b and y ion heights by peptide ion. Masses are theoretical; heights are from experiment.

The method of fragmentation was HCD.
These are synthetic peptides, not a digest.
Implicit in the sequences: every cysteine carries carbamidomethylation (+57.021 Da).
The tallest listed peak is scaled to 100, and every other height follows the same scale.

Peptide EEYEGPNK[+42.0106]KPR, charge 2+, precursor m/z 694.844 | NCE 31
175.119 (4%) y1
259.092 (38%) b2
272.172 (41%) y2
391.238 (11%) y6++
400.267 (16%) y3
419.748 (45%) y7++
422.156 (10%) b3
484.270 (15%) y8++
551.198 (3%) b4
565.801 (50%) y9++
570.372 (9%) y4
608.220 (1%) b5
630.323 (9%) y10++
684.415 (6%) y5
781.468 (43%) y6
838.489 (100%) y7
967.532 (38%) y8
989.421 (2%) b8
1130.595 (24%) y9

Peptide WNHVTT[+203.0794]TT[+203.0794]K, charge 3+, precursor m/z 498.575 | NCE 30
147.113 (29%) y1
301.130 (35%) b2
438.188 (100%) b3
451.240 (56%) y2
537.257 (73%) b4
638.305 (32%) b5
942.432 (11%) b6

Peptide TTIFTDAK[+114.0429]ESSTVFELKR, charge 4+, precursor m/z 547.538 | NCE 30
203.103 (65%) b2
208.653 (4%) y3++
298.180 (28%) y7+++
303.214 (7%) y2
316.187 (4%) b3
346.708 (17%) y5++
396.242 (8%) y6++
416.298 (19%) y3
446.766 (6%) y7++
479.928 (13%) y11+++
490.282 (13%) y8++
503.607 (15%) y12+++
533.798 (37%) y9++
541.949 (8%) y13+++
545.341 (26%) y4
575.632 (18%) y14+++
598.320 (50%) y10++
624.655 (85%) y15+++
662.349 (40%) y16+++
692.409 (73%) y5
719.388 (31%) y11++
754.907 (28%) y12++
791.477 (18%) y6
812.420 (51%) y13++
862.944 (100%) y14++
892.525 (11%) y7
936.479 (52%) y15++
979.557 (7%) y8
1066.589 (13%) y9
1195.632 (10%) y10

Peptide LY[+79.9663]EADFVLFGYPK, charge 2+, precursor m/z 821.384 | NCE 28
147.113 (5%) y1
244.166 (71%) y2
357.121 (100%) b2
407.229 (12%) y3
464.250 (32%) y4
486.164 (59%) b3
557.201 (22%) b4
611.319 (33%) y5
672.228 (19%) b5
724.403 (46%) y6
819.296 (12%) b6
823.471 (30%) y7
918.365 (14%) b7
970.540 (35%) y8
1031.448 (4%) b8
1085.567 (44%) y9
1156.604 (43%) y10
1178.517 (2%) b9
1235.538 (2%) b10
1285.646 (55%) y11
1528.676 (18%) y12

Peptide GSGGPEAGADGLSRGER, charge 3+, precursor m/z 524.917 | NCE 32
145.061 (11%) b2
175.119 (8%) y1
202.082 (3%) b3
259.104 (11%) b4
304.162 (1%) y2
361.183 (2%) y3
387.714 (40%) y7++
445.228 (4%) y8++
480.746 (7%) y9++
509.257 (97%) y10++
544.776 (100%) y11++
556.236 (1%) b7
609.297 (49%) y12++
657.823 (79%) y13++
686.334 (27%) y14++
714.845 (51%) y15++
774.422 (5%) y7